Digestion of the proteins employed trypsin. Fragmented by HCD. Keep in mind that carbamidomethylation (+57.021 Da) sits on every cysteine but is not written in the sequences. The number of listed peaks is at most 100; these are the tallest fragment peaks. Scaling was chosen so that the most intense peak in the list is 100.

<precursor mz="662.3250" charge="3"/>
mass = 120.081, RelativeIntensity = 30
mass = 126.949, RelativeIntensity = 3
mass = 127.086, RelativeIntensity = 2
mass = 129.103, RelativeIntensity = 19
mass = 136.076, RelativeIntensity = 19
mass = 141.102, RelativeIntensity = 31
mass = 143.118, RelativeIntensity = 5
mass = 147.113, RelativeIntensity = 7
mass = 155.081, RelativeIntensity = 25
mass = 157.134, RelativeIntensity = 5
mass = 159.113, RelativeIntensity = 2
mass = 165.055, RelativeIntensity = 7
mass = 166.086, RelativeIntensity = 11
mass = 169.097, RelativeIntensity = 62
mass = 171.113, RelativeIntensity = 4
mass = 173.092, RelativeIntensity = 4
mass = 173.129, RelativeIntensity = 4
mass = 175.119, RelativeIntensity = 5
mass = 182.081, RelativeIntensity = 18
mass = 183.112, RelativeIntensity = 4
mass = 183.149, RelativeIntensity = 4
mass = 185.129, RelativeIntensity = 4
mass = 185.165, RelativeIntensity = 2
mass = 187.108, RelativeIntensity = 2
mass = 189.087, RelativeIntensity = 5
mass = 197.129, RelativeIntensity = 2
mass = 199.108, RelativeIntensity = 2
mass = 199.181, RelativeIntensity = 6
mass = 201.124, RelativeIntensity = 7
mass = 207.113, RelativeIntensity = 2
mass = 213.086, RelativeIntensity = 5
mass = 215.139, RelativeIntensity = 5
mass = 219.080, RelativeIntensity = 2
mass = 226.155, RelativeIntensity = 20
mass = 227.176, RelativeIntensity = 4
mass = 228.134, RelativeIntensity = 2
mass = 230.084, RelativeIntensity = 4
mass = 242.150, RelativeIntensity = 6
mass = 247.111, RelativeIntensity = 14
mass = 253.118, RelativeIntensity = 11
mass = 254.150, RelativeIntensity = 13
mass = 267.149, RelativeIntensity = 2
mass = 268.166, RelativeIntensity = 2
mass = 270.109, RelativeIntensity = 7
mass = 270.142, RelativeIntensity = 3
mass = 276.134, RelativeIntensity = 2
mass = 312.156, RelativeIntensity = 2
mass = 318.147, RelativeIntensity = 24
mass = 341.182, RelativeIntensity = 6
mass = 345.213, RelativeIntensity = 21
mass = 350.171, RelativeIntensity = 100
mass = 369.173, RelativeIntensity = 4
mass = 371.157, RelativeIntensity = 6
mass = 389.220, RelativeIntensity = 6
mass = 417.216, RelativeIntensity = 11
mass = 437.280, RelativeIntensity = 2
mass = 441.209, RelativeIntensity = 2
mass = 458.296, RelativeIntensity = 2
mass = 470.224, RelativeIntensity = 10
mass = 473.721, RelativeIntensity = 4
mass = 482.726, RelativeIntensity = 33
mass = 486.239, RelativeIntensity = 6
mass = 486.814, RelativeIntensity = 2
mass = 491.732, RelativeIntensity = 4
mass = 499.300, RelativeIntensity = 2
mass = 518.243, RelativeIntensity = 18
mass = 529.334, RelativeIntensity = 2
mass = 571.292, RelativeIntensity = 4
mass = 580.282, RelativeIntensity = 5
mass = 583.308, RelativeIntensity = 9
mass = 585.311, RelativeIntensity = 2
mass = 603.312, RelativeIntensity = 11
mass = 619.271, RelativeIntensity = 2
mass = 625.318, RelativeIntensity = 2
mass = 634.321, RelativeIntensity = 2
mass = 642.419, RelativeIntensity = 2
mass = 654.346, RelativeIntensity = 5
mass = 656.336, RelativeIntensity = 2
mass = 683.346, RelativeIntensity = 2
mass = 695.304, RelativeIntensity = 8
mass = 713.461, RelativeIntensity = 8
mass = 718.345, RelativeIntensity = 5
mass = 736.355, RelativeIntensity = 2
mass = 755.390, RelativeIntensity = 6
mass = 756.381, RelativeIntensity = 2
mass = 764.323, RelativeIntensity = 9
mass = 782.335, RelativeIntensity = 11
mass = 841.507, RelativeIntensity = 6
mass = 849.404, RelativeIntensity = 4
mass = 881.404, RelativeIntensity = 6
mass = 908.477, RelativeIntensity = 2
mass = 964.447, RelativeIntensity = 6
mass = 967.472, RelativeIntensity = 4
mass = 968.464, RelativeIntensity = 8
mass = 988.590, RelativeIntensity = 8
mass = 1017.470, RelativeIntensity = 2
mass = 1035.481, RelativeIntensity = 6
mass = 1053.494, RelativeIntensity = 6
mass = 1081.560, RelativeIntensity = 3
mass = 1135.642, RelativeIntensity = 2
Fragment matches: {"y(3)": 350.17, "b(3)": 318.15, "imm. Y": 136.08, "y(1)": 182.08, "b(2)": 247.11, "b(3)-CH4SO": 254.15, "b(4)": 417.22, "y(2)": 253.12, "y(6)": 603.31, "b(7)": 782.34, "b(7)-H2O": 764.32, "b(6)": 695.30, "internal-DPG": 270.11, "b(10)-H2O": 1035.48, "a(4)": 389.22, "b(10)": 1053.49, "b(8)": 881.40, "internal-TDPG": 371.16, "b(9)-H2O": 964.45, "y(7)": 718.35, "b(5)": 580.28, "b(2)-CH4SO": 183.11, "internal-VPA": 268.17}
Proposed sequence: VM[+15.9949]AVYDSVTAITDPGVPAY
Reliability: confident
Molecular formula: C89H137N19O30S
Calculated monoisotopic mass: 1983.9499 Da
Mass error: +1.6 ppm
Intensity explained: 37%
Backbone bonds with an ion: 13 of 18
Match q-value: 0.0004
Termini: one end was not made by the enzyme